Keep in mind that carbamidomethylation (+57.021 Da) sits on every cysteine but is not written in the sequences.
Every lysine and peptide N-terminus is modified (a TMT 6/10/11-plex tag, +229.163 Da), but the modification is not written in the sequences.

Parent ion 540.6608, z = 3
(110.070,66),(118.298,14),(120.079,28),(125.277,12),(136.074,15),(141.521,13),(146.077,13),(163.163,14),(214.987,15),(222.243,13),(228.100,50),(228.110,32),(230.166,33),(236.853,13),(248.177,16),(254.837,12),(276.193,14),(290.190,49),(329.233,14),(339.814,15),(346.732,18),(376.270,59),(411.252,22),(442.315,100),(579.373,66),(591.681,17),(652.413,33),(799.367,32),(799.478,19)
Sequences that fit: {"VLHLEFLYK": 0.99}
Molecular formula: C74[13C]8H128N14[15N]2O17
Precursor mass error: -15.2 ppm
Bonds covered: 7 of 8
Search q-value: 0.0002
Source protein: Probable ubiquitin carboxyl-terminal hydrolase MINDY-4 (Mindy4, Q3UQI9)
What each peak is: 376.270 -> y1; 652.413 -> y3; 799.478 -> y4; 329.233 -> b1; 442.315 -> b2; 579.373 -> b3; 290.190 -> b3²⁺; 346.732 -> b4²⁺; 411.252 -> b5²⁺; 110.070 -> imm(H); 120.079 -> imm(F); 136.074 -> imm(Y); 230.166 -> whole tag

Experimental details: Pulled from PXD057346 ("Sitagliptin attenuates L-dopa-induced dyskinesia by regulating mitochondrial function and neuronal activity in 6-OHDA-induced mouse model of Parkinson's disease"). Sampled organism(s): Mus musculus. Conditions of this sample: run type: fraction series; material: striatum; mixed conditions: vehicle + L-dopa and sitagliptin + L-dopa; fraction: fraction 03. Cleavage enzyme: trypsin. Data were collected with HCD fragmentation on Orbitrap Exploris 240.